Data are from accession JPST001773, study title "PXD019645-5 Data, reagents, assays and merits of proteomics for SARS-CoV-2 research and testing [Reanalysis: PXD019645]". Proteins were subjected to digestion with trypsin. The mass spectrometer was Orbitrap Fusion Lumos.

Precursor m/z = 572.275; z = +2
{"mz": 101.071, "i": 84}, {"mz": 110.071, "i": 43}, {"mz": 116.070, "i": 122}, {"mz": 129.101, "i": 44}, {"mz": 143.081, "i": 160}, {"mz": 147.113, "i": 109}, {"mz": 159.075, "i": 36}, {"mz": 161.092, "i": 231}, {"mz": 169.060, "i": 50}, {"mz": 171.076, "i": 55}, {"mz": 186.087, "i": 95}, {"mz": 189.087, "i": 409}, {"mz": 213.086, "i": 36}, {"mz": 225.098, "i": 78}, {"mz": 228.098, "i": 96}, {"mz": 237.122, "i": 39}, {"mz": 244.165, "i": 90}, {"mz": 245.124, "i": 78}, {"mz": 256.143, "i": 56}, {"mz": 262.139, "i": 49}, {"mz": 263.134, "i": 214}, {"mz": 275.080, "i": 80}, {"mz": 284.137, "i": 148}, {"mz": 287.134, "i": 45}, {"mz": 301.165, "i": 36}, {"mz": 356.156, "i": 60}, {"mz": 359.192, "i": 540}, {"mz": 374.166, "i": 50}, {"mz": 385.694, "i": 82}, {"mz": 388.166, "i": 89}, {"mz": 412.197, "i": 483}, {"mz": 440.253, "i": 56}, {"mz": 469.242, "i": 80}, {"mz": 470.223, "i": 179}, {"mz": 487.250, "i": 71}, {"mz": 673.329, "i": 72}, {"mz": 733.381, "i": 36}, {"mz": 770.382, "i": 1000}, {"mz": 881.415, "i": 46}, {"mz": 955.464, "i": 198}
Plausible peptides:
1. STGQPWQPDK (confidence 99%)
Modifications: none
Theoretical neutral mass: 1142.5356 Da
Explained intensity: 79%
Backbone bonds with an ion: 7 of 9
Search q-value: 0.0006
Precursor neutral mass: 1142.535 Da
Ion assignments:
mz,ion
101.071,Q immonium
129.101,y1-18
147.113,y1
159.075,int(TG)
161.092,a2
171.076,b2-18
186.087,int(GQ)
189.087,b2
213.086,int(PD)
228.098,b3-18
256.143,int(PW-28)
262.139,y2
284.137,int(PW)
287.134,int(TGQ)
356.156,b4-18
359.192,y3
374.166,b4
385.694,y6^2
412.197,int(QPW)
469.242,y4-18
470.223,y4-17
487.250,y4
673.329,y5
770.382,y6
881.415,y7-17
955.464,y8